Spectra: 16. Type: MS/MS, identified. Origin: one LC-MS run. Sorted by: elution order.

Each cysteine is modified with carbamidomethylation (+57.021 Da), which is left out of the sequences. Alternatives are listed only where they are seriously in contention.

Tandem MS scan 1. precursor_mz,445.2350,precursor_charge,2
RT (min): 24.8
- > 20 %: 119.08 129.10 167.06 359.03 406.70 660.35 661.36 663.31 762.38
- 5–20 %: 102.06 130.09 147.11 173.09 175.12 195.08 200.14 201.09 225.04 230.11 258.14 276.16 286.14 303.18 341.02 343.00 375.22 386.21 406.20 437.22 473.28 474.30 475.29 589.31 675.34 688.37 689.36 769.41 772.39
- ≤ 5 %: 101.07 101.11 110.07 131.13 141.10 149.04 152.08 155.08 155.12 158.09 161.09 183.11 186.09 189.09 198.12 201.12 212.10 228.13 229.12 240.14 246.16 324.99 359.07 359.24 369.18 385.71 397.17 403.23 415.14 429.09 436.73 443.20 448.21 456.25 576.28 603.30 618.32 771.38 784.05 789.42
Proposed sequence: TQADVVEK
Confidence: almost certain
Formula: C37H64N10O15
Error: +0.2 ppm
Protein match: Tektin (Tektin-A, Q9V3M9)
Protein's organism: Drosophila melanogaster
Observed mass: 888.455 Da
Residues whose order the peaks leave open: T1-Q2
Annotated peaks:
147.11: y1 +K
276.16: y2 +E
375.22: y3 +V
474.30: y4 +V
589.31: y5 +D
660.35: y6 +A
230.11: b2 +TQ
129.10: y1-H2O
130.09: y1-NH3
258.14: y2-H2O
771.38: y7-NH3
385.71: y7-H2O²⁺
212.10: b2-H2O
101.07: Imm-Q
101.11: Imm-K
102.06: Imm-E

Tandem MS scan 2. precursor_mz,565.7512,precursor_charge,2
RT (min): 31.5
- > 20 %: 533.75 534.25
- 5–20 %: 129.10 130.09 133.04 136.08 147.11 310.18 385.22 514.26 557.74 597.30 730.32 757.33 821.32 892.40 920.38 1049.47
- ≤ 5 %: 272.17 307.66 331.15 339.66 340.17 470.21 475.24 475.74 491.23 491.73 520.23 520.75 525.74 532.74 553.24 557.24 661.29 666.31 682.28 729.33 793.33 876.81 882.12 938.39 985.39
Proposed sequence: RLDEM(ox)CYK
Confidence: almost certain
Formula: C46H75N13O16S2
Error: -1.6 ppm
Protein match: AT13777p (Dmel\CG12861, Q8T465)
Protein's organism: Drosophila melanogaster
Observed mass: 1129.488 Da
Residues whose order the peaks leave open: R1-D3
Annotated peaks:
147.11: y1 +K
310.18: y2 +Y
470.21: y3 +C
385.22: b3 +RLD
514.26: b4 +E
661.29: b5 +M(ox)
331.15: b5²⁺
821.32: b6 +C
129.10: y1-H2O
130.09: y1-NH3
553.24: y4-CH4SO
682.28: y5-CH4SO
597.30: b5-CH4SO
757.33: b6-CH4SO
793.33: a6
533.75: p-CH4SO²⁺
557.24: p-NH3²⁺
133.04: Imm-C(cam)
136.08: Imm-Y

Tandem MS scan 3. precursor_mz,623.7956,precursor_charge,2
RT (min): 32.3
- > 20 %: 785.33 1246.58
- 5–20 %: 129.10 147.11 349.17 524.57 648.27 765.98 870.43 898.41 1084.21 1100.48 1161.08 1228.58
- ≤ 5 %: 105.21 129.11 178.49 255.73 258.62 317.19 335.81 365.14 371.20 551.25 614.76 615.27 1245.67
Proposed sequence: NFDRDHISDK
Confidence: almost certain
Formula: C52H79N17O19
Error: +2.3 ppm
Observed mass: 1245.577 Da
Residues whose order the peaks leave open: N1-D3, R4-D5, S8-D9
Annotated peaks:
147.11: y1 +K
349.17: y3 +SD
870.43: y7
648.27: b5
785.33: b6 +H
898.41: b7 +I
1100.48: b9 +SD
129.10: y1-H2O
615.27: p-NH3²⁺
129.11: Imm-R

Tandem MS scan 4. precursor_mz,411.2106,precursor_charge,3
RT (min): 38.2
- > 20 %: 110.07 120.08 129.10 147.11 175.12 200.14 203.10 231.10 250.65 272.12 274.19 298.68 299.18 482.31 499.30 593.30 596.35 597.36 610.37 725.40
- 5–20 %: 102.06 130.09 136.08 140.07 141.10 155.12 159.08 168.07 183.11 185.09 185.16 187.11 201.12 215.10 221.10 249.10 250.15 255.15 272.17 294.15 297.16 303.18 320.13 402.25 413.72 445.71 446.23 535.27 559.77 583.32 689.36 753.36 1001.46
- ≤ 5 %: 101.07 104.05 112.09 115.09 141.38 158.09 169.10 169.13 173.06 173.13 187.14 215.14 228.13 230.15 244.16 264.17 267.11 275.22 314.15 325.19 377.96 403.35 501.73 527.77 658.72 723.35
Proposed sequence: LVEHNMTLM(ox)K
Confidence: highly likely
Formula: C52H90N14O16S2
Error: -0.1 ppm
Protein match: Proline dehydrogenase 1, mitochondrial (slgA, Q04499)
Protein's organism: Drosophila melanogaster
Observed mass: 1230.610 Da
Residues whose order the peaks leave open: V2-E3, M6-L8
Annotated peaks:
147.11: y1 +K
294.15: y2 +M(ox)
753.36: y6
445.71: y7²⁺ +H
559.77: y9²⁺ +VE
593.30: b5
297.16: b5²⁺
129.10: y1-H2O
130.09: y1-NH3
230.15: y2-CH4SO
689.36: y6-CH4SO
413.72: y7-CH4SO²⁺
1001.46: y8-H2O
185.16: a2
102.06: Imm-E
104.05: Imm-M
110.07: Imm-H

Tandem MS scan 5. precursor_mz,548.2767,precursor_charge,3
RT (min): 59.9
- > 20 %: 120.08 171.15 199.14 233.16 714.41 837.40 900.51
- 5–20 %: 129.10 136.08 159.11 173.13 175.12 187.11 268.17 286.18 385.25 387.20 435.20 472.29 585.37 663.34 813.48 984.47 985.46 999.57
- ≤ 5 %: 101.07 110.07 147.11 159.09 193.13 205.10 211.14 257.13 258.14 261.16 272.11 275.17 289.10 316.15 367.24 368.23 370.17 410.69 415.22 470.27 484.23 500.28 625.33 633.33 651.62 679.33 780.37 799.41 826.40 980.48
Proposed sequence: LRAEYPSYYLPDR
Confidence: highly likely
Formula: C76H111N19O22
Error: -4.2 ppm
Protein match: GEO11848p1 (Dmel\CG30324, Q058Z8)
Protein's organism: Drosophila melanogaster
Observed mass: 1641.808 Da
Residues whose order the peaks leave open: L1-E4, P6-S7, P11-D12
Annotated peaks:
175.12: y1 +R
387.20: y3 +PD
500.28: y4 +L
663.34: y5 +Y
826.40: y6 +Y
470.27: b4
633.33: b5 +Y
980.48: b8 +PSY
370.17: y3-NH3
799.41: b7-H2O
136.08: Imm-Y

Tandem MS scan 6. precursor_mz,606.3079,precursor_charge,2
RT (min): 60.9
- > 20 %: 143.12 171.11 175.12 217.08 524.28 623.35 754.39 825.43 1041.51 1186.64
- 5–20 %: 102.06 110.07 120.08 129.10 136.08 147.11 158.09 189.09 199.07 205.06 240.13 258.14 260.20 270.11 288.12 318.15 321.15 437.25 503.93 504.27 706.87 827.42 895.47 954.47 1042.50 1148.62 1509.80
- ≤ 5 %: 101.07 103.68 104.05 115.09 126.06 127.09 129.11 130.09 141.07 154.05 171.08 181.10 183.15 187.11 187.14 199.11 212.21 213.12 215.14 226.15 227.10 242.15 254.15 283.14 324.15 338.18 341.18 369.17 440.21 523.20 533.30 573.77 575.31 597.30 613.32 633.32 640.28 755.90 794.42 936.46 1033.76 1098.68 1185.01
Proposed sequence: GLSEAMVSVYR
Confidence: almost certain
Formula: C52H86N14O17S
Error: -0.3 ppm
Protein match: Dynein, axonemal, heavy chain 3, isoform D (Dnah3, Q9VZ77)
Protein's organism: Drosophila melanogaster
Observed mass: 1210.601 Da
Residues whose order the peaks leave open: G1-L2
Annotated peaks:
175.12: y1 +R
338.18: y2 +Y
437.25: y3 +V
524.28: y4 +S
623.35: y5 +V
754.39: y6 +M
825.43: y7 +A
954.47: y8 +E
1041.51: y9 +S
171.11: b2 +GL
258.14: b3 +S
158.09: y1-NH3
321.15: y2-NH3
936.46: y8-H2O
240.13: b3-H2O
369.17: b4-H2O
440.21: b5-H2O
143.12: a2
597.30: p-H2O²⁺
187.11: int(VS)
189.09: int(SE-CO)
199.07: int(SE-H2O)
217.08: int(SE)
270.11: int(SEA-H2O)
288.12: int(SEA)
318.15: int(MVS)
102.06: Imm-E
104.05: Imm-M
129.11: Imm-R
136.08: Imm-Y

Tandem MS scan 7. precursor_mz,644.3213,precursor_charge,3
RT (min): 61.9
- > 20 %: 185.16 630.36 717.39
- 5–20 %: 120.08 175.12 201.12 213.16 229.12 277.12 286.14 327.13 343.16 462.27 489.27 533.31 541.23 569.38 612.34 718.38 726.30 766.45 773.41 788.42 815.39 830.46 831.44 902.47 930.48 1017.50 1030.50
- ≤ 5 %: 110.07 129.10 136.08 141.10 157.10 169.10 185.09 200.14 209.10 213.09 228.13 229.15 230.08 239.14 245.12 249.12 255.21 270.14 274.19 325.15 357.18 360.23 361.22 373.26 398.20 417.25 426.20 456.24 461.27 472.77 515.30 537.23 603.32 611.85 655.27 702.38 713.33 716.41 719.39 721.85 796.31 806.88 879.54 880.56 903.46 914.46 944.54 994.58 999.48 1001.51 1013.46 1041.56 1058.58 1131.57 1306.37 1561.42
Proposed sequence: LVFEPDNVDNASPATVSR
Confidence: almost certain
Formula: C83H131N23O30
Error: -0.6 ppm
Protein match: Male fertility factor kl3 (kl-3, A8Y5B7)
Protein's organism: Drosophila melanogaster
Observed mass: 1929.942 Da
Residues whose order the peaks leave open: L1-V2, P5-N7, V16-S17
Annotated peaks:
175.12: y1 +R
361.22: y3 +VS
462.27: y4 +T
533.31: y5 +A
630.36: y6 +P
717.39: y7 +S
788.42: y8 +A
902.47: y9 +N
1017.50: y10 +D
721.85: y14²⁺
213.16: b2 +LV
360.23: b3 +F
489.27: b4 +E
815.39: b7 +PDN
914.46: b8 +V
245.12: y2-NH3
515.30: y5-H2O
612.34: y6-H2O
999.48: y10-H2O
713.33: y14-NH3²⁺
185.16: a2
461.27: a4
141.10: int(PA-CO)
157.10: int(SP-CO)
169.10: int(PA)
185.09: int(SP)
201.12: int(TV)
213.09: int(PD)
230.08: int(DN)
249.12: int(FE-CO)
270.14: int(PAT)
277.12: int(FE)
327.13: int(PDN)
357.18: int(SPAT)
426.20: int(PDNV)
541.23: int(PDNVD)
655.27: int(PDNVDN)
120.08: Imm-F
Probably co-isolated: DLNLNM(ox)PVVVR/2 at m/z 643.35, with b2 229.12, y2 274.19, b3 343.16, y3 373.26, b4 456.24, y5 569.38, y6 716.41, y7 830.46

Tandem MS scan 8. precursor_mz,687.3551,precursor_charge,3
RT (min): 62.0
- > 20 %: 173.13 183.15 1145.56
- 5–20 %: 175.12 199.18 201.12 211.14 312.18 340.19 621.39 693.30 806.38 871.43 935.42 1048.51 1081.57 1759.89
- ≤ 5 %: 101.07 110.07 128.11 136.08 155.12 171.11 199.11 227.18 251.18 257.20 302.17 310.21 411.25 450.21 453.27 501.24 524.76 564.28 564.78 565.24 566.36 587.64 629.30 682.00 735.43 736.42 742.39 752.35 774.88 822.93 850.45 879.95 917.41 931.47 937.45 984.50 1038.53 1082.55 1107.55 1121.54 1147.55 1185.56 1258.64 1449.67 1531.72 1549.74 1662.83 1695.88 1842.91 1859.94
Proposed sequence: TVTPIVTYM(ox)TSDNPLVHR
Confidence: almost certain
Formula: C90H146N24O29S
Error: +1.3 ppm
Protein match: Armadillo repeat-containing protein gudu (gudu, Q9VM21)
Protein's organism: Drosophila melanogaster
Observed mass: 2059.043 Da
Residues whose order the peaks leave open: T1-V2, P4-I5, T7-Y8, T10-S11, P14-L15
Annotated peaks:
175.12: y1 +R
312.18: y2 +H
411.25: y3 +V
621.39: y5 +PL
735.43: y6 +N
850.45: y7 +D
1038.53: y9 +TS
1185.56: y10 +M(ox)
1449.67: y12 +TY
774.88: y13²⁺ +V
879.95: y15²⁺ +PI
1859.94: y16 +T
201.12: b2 +TV
302.17: b3 +T
1531.72: y13-NH3
871.43: y15-NH3²⁺
1842.91: y16-NH3
173.13: a2
310.21: int(PIV)
110.07: Imm-H
136.08: Imm-Y
Probably co-isolated: ILPLELQDM(ox)QR/2 at m/z 686.37, with b2 227.18, y3 450.21, y4 565.24, b5 566.36, y5 693.30, y6 806.38, y7 935.42, y8 1048.51, y9 1145.56

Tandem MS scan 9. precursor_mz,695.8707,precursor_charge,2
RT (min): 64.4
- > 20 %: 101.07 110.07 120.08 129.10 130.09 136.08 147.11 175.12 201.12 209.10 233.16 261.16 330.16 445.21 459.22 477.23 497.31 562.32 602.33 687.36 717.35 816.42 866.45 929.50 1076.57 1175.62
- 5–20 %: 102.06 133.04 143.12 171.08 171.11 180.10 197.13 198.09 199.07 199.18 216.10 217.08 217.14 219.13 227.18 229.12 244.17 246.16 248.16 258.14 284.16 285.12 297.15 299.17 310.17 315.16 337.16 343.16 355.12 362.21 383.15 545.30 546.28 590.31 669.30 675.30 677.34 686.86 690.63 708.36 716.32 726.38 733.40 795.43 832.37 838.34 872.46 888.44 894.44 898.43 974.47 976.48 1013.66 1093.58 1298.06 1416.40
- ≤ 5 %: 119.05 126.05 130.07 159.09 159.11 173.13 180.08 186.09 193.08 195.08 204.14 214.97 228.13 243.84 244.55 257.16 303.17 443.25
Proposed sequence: QSVFLVDQVEAR
Confidence: almost certain
Formula: C61H99N17O20
Error: +1.2 ppm
Observed mass: 1389.727 Da
Residues whose order the peaks leave open: Q1-S2, Q8-E10
Annotated peaks:
175.12: y1 +R
246.16: y2 +A
602.33: y5 +QVE
717.35: y6 +D
816.42: y7 +V
929.50: y8 +L
1076.57: y9 +F
1175.62: y10 +V
216.10: b2 +QS
315.16: b3 +V
198.09: b2-H2O
199.07: b2-NH3
297.15: b3-H2O
445.21: b4-NH3
101.07: a1
686.86: p-H2O²⁺
687.36: p-NH3²⁺
201.12: int(VE-CO)
228.13: int(QV)
229.12: int(VE)
233.16: int(FL-CO)
261.16: int(FL)
343.16: int(VDQ)
102.06: Imm-E
120.08: Imm-F

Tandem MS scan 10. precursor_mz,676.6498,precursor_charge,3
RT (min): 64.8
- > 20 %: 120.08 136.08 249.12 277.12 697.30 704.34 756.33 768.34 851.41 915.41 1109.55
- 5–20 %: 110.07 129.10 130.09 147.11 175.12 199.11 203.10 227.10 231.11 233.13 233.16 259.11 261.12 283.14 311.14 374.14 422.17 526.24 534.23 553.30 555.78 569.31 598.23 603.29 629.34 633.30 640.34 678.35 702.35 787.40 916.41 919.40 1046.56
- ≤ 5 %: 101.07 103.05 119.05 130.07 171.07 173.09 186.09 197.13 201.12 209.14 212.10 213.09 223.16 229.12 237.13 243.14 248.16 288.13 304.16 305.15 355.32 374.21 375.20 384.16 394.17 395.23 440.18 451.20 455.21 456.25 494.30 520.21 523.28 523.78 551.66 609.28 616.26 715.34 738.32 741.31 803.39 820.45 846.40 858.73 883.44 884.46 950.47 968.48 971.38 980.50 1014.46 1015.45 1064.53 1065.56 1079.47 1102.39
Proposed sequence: HVM(ox)AATEYPEM(ox)LEVFTK
Confidence: almost certain
Formula: C90H138N20O29S2
Error: -5.1 ppm
Protein match: Dynein, axonemal, heavy chain 3, isoform D (Dnah3, Q9VZ77)
Protein's organism: Drosophila melanogaster
Observed mass: 2026.928 Da
Residues whose order the peaks leave open: H1-V2, M3-A4, T6-E7, P9-E10, M11-E13
Annotated peaks:
147.11: y1 +K
248.16: y2 +T
395.23: y3 +F
494.30: y4 +V
883.44: y7 +M(ox)LE
1109.55: y9 +PE
237.13: b2 +HV
455.21: b4 +M(ox)A
526.24: b5 +A
756.33: b7 +TE
919.40: b8 +Y
129.10: y1-H2O
130.09: y1-NH3
609.28: b6-H2O
305.15: b6-H2O²⁺
738.32: b7-H2O
451.20: b8-H2O²⁺
209.14: a2
374.14: int(PEM(ox))
616.26: int(PEM(ox)LE)
110.07: Imm-H
120.08: Imm-F
136.08: Imm-Y

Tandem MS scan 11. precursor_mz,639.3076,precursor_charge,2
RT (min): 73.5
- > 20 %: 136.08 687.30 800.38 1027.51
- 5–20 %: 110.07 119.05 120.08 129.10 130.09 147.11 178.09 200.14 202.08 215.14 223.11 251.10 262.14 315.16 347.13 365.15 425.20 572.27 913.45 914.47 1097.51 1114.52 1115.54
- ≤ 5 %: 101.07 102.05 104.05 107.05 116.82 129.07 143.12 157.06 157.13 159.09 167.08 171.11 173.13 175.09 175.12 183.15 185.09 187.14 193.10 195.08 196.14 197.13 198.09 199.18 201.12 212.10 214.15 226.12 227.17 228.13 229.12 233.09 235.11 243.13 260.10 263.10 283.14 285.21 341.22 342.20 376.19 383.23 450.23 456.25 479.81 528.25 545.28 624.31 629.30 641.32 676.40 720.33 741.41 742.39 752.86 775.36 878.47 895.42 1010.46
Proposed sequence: YSNLLDFYDK
Confidence: almost certain
Formula: C60H84N12O19
Error: +2.4 ppm
Protein match: Cilia- and flagella-associated protein 43 (Dmel\CG17687, Q9VU57)
Protein's organism: Drosophila melanogaster
Observed mass: 1276.601 Da
Residues whose order the peaks leave open: Y1-S2
Annotated peaks:
147.11: y1 +K
262.14: y2 +D
425.20: y3 +Y
572.27: y4 +F
687.30: y5 +D
800.38: y6 +L
1027.51: y8 +NL
251.10: b2 +YS
365.15: b3 +N
129.10: y1-H2O
130.09: y1-NH3
1097.51: y9-NH3
233.09: b2-H2O
347.13: b3-H2O
223.11: a2
199.18: int(LL-CO)
200.14: int(NL-CO)
201.12: int(LD-CO)
202.08: int(SN)
227.17: int(LL)
228.13: int(NL)
229.12: int(LD)
235.11: int(DF-CO)
263.10: int(DF)
315.16: int(SNL)
341.22: int(NLL)
342.20: int(LLD)
376.19: int(LDF)
456.25: int(NLLD)
120.08: Imm-F
136.08: Imm-Y

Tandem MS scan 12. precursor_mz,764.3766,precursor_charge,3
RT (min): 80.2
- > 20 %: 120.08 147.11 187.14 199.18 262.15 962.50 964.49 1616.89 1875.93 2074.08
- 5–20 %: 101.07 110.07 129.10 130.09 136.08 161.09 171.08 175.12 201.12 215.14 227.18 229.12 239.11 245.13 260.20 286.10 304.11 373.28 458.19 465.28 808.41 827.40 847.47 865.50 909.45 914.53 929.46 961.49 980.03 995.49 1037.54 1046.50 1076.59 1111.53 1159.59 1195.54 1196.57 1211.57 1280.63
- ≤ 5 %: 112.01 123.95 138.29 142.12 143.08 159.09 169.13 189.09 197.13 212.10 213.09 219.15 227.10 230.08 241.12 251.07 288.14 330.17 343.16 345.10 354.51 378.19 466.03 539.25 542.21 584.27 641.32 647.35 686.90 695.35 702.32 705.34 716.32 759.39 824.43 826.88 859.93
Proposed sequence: TSDIGTLDTDIIHTPYELMR
Confidence: highly likely
Formula: C99H159N25O35S
Error: -3.1 ppm
Protein match: Uncharacterized protein (NEST:bs08h12, Q8IPV8)
Protein's organism: Drosophila melanogaster
Observed mass: 2290.108 Da
Residues whose order the peaks leave open: T1-S2, I4-I11, P15-M19
Annotated peaks:
175.12: y1 +R
808.41: y6
909.45: y7 +T
1046.50: y8 +H
1159.59: y9 +I
189.09: b2 +TS
304.11: b3 +D
929.46: y16-NH3²⁺
171.08: b2-H2O
286.10: b3-H2O
161.09: a2
110.07: Imm-H
136.08: Imm-Y

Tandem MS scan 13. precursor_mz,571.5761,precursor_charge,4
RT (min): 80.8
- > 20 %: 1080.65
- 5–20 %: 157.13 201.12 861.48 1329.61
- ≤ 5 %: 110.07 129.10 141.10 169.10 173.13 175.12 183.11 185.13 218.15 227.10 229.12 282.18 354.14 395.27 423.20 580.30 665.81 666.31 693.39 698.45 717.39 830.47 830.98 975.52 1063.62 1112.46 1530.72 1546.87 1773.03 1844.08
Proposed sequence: DLNPALLLHTDPREPILSIR
Confidence: highly likely
Formula: C102H171N29O30
Error: +0.3 ppm
Protein match: Male fertility factor kl5 (kl-5, Q5LJN5)
Protein's organism: Drosophila melanogaster
Observed mass: 2282.275 Da
Residues whose order the peaks leave open: D1-L2, N3-P4, H9-D11, P12-E14, P15-I19
Annotated peaks:
175.12: y1 +R
698.45: y6
1080.65: y9 +PRE
717.39: y12²⁺ +HTD
1546.87: y13 +L
830.47: y14²⁺ +L
1773.03: y15 +L
1844.08: y16 +A
229.12: b2 +DL
1063.62: y9-NH3
201.12: a2
141.10: int(PA-CO)
157.13: int(AL-CO)
169.10: int(PA)
185.13: int(AL)
227.10: int(EP)
282.18: int(PAL)
354.14: int(HTD)
395.27: int(PALL)
110.07: Imm-H

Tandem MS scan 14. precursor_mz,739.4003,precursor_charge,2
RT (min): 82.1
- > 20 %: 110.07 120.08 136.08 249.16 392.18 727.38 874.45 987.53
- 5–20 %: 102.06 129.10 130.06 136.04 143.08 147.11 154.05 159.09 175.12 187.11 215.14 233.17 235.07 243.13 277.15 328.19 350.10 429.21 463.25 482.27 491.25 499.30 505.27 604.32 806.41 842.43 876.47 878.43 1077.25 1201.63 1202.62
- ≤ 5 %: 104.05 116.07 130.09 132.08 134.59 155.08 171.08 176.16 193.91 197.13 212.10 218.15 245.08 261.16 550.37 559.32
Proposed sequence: YLDVLFGGNPGGLR
Confidence: highly likely
Formula: C68H104N18O19
Error: +9.2 ppm
Protein match: Ejaculatory bulb-specific protein 1 (Ebp, Q9U6L5)
Protein's organism: Drosophila melanogaster
Observed mass: 1476.786 Da
Residues whose order the peaks leave open: Y1-L2, G7-N9, P10-L13
Annotated peaks:
175.12: y1 +R
499.30: y5
727.38: y8 +GGN
874.45: y9 +F
987.53: y10 +L
1201.63: y12 +DV
277.15: b2 +YL
392.18: b3 +D
491.25: b4 +V
482.27: y5-NH3
249.16: a2
463.25: a4
212.10: int(NP)
233.17: int(LF-CO)
261.16: int(LF)
328.19: int(LDV)
120.08: Imm-F
136.08: Imm-Y

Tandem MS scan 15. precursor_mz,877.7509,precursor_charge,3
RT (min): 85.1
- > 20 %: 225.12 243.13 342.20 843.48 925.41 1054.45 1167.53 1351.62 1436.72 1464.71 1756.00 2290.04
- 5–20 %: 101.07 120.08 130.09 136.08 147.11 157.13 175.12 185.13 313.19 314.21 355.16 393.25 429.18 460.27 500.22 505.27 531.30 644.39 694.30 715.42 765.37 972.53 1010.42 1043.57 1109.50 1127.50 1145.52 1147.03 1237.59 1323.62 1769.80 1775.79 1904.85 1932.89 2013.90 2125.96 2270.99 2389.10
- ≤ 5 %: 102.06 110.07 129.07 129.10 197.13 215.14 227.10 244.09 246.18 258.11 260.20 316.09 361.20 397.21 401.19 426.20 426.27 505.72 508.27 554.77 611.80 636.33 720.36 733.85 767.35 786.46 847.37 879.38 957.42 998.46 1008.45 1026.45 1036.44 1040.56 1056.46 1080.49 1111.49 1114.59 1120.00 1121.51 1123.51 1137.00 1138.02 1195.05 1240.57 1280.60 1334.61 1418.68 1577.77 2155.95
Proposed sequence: (ac)-SLVYITHHDENILECEQDFVK
Confidence: almost certain
Formula: C116H175N29O39S
Error: -0.5 ppm
Protein match: AT01695p (BcDNA:AT01695, Q9VZZ8)
Protein's organism: Drosophila melanogaster
Observed mass: 2630.231 Da
Residues whose order the peaks leave open: S1-L2, T6-H7, H8-D9
Annotated peaks:
147.11: y1 +K
246.18: y2 +V
393.25: y3 +F
197.13: y3²⁺
508.27: y4 +D
636.33: y5 +Q
765.37: y6 +E
925.41: y7 +C
1054.45: y8 +E
1167.53: y9 +L
1280.60: y10 +I
1775.79: y14
2013.90: y16 +TH
2290.04: y18 +YI
1145.52: y18²⁺
2389.10: y19 +V
1195.05: y19²⁺
243.13: b2 +(ac)-SL
342.20: b3 +V
505.27: b4 +Y
554.77: b9²⁺
1237.59: b10 +E
1351.62: b11 +N
1464.71: b12 +I
1577.77: b13 +L
998.46: b16²⁺ +ECE
1120.00: b18²⁺ +QD
129.10: y1-H2O
130.09: y1-NH3
1036.44: y8-H2O
879.38: y14-H2O²⁺
1137.00: y18-NH3²⁺
225.12: b2-H2O
1334.61: b11-NH3
1111.49: b18-NH3²⁺
102.06: a1
215.14: a2
314.21: a3
1323.62: a11
1436.72: a12
244.09: int(EN)
258.11: int(EQ)
101.07: Imm-Q
110.07: Imm-H
120.08: Imm-F
136.08: Imm-Y

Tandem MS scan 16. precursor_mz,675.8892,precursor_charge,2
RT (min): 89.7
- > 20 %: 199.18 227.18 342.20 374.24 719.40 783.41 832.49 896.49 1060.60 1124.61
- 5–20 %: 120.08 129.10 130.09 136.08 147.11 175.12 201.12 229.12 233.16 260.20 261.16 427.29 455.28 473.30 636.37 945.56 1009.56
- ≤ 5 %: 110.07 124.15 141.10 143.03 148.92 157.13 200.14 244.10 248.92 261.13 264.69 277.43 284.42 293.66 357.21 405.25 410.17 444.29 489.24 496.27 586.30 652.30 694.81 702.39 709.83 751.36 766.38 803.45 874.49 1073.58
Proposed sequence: LIDLLM(ox)YVNLK
Confidence: almost certain
Formula: C63H107N13O17S
Error: +0.7 ppm
Protein match: Male fertility factor kl5 (kl-5, Q5LJN5)
Protein's organism: Drosophila melanogaster
Observed mass: 1349.764 Da
Residues whose order the peaks leave open: none
Annotated peaks:
147.11: y1 +K
260.20: y2 +L
374.24: y3 +N
473.30: y4 +V
636.37: y5 +Y
783.41: y6 +M(ox)
896.49: y7 +L
1009.56: y8 +L
1124.61: y9 +D
227.18: b2 +LI
342.20: b3 +D
455.28: b4 +L
129.10: y1-H2O
130.09: y1-NH3
357.21: y3-NH3
719.40: y6-CH4SO
766.38: y6-NH3
832.49: y7-CH4SO
1060.60: y9-CH4SO
1073.58: b9-H2O
199.18: a2
427.29: a4
201.12: int(ID-CO)
229.12: int(ID)
261.13: int(LM(ox))
489.24: int(DLLM(ox))
136.08: Imm-Y

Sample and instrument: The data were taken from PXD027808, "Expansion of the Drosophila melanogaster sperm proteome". Sample species: Drosophila melanogaster. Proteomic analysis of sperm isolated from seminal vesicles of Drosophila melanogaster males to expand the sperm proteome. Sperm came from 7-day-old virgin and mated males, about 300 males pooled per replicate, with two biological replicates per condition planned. Sample conditions: strain: w1118; material: sperm from seminal vesicles; time: 7 days old; medium: cornmeal medium. Protein cleavage by trypsin. Data acquired on Q Exactive.